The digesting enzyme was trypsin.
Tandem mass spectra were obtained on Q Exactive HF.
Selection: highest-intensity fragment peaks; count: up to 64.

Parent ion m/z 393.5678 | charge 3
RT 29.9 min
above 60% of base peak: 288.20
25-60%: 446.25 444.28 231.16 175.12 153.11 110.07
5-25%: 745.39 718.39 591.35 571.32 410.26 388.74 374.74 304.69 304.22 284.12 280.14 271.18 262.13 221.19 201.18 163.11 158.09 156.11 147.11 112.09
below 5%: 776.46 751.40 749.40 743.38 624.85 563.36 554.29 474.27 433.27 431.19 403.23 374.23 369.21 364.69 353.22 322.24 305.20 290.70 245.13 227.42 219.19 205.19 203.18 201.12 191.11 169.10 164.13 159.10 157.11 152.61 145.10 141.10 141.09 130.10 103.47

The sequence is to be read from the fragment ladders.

Charge 3+ and m/z 393.5678 put the neutral mass of the precursor at 1177.682 Da.

y ions read from the C-terminal end; the starting point is water plus a proton (19.018):
y1 175.12: +156.10 = R
y2 288.20: +113.08 = L/I
y3 403.23: +115.03 = D
y4 474.27: +71.04 = A
y5 571.32: +97.05 = P
y6 718.39: +147.07 = F
Step from the final y ion to the whole peptide (MH+): 460.30 = R with the terminal +304.21

For the matched peptide, [iTRAQ8plex]-RFPADLR, the calculated mass is 1177.687 Da. The steps do not tell L from I, so the letters chosen there are not shown by the ladders.

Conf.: 0.99
Fragment assignments:
175.12,y1
288.20,y2
403.23,y3
474.27,y4
571.32,y5
718.39,y6
231.16,b1++
304.69,b2++
353.22,b3++
776.46,b4
388.74,b4++
446.25,b5++
157.11,y1-H2O
158.09,y1-NH3
271.18,y2-NH3
554.29,y5-NH3
591.35,b2-NH3
169.10,internal PA
245.13,internal FP
284.12,internal PAD
431.19,internal FPAD
112.09,Imm-R-NH3